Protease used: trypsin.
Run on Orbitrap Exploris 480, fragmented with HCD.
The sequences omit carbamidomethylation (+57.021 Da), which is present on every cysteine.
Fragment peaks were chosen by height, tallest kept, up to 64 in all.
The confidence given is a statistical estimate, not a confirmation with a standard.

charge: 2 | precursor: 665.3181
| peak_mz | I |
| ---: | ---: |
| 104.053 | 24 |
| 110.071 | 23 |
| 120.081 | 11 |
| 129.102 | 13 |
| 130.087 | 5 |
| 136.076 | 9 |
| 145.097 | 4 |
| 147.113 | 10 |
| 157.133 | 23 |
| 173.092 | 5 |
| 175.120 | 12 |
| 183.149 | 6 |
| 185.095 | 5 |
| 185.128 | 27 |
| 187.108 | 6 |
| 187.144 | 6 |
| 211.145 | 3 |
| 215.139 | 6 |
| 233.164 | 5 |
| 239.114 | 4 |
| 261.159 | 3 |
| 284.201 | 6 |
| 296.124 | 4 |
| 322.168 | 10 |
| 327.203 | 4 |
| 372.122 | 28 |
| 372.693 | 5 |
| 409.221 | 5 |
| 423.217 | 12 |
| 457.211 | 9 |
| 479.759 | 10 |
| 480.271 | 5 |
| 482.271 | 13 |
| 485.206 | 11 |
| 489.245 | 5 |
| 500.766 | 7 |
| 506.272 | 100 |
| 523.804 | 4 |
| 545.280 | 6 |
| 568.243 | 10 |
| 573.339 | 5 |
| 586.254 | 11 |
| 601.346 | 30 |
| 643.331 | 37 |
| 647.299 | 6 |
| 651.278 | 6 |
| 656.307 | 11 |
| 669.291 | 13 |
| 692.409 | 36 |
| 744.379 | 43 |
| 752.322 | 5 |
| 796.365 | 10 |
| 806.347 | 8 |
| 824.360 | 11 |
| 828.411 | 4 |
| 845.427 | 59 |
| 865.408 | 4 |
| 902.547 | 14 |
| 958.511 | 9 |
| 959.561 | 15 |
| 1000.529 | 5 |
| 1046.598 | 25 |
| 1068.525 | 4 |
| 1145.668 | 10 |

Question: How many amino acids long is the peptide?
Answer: 11 residues long.

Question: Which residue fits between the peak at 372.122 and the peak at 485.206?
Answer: The gap is 113.084, which matches leucine or isoleucine (L/I), residue mass 113.084.

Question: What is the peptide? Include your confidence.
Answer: (-17.03)-QEMLTTHPSFR
How sure: secure, 99%

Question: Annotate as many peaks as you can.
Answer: 104.053 is M immonium; 110.071 is H immonium; 120.081 is F immonium; 175.120 is y(1); 187.144 is internal LT-CO; 215.139 is internal LT; 239.114 is internal TH; 322.168 is y(5)^2; 372.122 is b(3); 372.693 is y(6)^2; 409.221 is y(3); 423.217 is y(7)^2; 457.211 is a(4); 479.759 is y(8)^2; 485.206 is b(4); 489.245 is y(4)-NH3; 506.272 is y(4); 545.280 is y(9)^2; 568.243 is b(5)-H2O; 586.254 is b(5); 643.331 is y(5); 656.307 is precursor-H2O^2; 669.291 is b(6)-H2O; 744.379 is y(6); 796.365 is a(7); 806.347 is b(7)-H2O; 824.360 is b(7); 845.427 is y(7); 958.511 is y(8)